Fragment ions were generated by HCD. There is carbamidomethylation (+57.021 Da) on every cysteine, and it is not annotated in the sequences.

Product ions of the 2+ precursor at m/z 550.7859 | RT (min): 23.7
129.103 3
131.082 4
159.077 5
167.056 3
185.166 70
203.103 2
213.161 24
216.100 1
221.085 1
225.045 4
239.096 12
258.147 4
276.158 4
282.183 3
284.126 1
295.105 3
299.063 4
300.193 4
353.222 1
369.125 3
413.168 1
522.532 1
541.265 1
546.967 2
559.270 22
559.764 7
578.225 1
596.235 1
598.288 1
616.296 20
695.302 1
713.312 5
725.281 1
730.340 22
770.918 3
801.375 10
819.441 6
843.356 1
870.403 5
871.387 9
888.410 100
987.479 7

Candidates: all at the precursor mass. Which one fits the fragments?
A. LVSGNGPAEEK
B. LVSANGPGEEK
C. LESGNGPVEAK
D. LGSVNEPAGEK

Choice B (LVSANGPGEEK).

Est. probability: 99%
Fragment assignments: y1-H2O at 129.10 | SA-CO internal at 131.08 | SA internal at 159.08 | a2 at 185.17 | b2 at 213.16 | y2-H2O at 258.15 | y2 at 276.16 | b3-H2O at 282.18 | PGE internal at 284.13 | b3 at 300.19 | b4-H2O at 353.22 | PGEE internal at 413.17 | y5-H2O at 541.27 | y5 at 559.27 | y6-H2O at 598.29 | y6 at 616.30 | y7-NH3 at 713.31 | y7 at 730.34 | y8 at 801.38 | y9-H2O at 870.40 | y9-NH3 at 871.39 | y9 at 888.41 | y10 at 987.48